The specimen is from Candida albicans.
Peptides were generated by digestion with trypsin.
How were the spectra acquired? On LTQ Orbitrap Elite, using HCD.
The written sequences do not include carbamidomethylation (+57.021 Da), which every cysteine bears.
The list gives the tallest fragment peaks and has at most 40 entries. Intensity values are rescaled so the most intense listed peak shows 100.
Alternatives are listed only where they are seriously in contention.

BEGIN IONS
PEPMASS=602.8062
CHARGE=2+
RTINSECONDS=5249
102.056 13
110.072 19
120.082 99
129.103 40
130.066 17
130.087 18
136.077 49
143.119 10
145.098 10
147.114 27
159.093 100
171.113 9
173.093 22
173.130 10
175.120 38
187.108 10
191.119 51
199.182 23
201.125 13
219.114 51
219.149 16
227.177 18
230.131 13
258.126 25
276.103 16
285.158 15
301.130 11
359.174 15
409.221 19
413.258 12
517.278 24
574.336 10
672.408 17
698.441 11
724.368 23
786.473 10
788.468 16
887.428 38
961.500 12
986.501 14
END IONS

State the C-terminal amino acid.
R (arginine).

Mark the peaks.
175.120 = y1, 409.221 = y3, 724.368 = y6, 887.428 = y7, 986.501 = y8, 219.114 = b2, 191.119 = a2, 120.082 = imm(F), 136.077 = imm(Y)

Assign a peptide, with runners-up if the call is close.
AFVYSLDYAR
How sure: 0.99

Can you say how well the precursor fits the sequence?
Computed m/z 602.8035, giving +4.5 ppm error.

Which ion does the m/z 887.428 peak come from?
m/z 887.428 represents y7, namely the last 7 residues (YSLDYAR), charge 1+.

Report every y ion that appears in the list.
y1, y3, y6, y7 and y8.

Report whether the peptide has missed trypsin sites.
No, none.